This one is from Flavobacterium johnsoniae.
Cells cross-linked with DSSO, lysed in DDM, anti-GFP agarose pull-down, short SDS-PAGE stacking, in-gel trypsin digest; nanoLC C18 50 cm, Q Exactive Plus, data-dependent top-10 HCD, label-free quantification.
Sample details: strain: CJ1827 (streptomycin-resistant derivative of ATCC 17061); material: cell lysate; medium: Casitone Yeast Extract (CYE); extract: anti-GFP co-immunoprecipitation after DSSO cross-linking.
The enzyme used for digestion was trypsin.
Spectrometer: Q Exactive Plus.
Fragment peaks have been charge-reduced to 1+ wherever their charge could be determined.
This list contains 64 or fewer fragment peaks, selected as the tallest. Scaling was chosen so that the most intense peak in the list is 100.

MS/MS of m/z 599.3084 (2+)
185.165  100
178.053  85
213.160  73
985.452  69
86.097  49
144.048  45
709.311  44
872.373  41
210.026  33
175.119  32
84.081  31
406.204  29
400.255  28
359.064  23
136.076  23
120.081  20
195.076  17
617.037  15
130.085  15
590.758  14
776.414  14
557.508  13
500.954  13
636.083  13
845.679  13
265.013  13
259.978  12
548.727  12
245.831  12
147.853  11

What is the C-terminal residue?
It is arginine (R).

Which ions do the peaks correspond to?
175.119 = y1+, 406.204 = y4+, 709.311 = y7+, 872.373 = y8+, 985.452 = y9+, 213.160 = b2+, 185.165 = a2+, 86.097 = imm(L/I), 136.076 = imm(Y)

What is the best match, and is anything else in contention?
VILYSTDGSSR - 0.99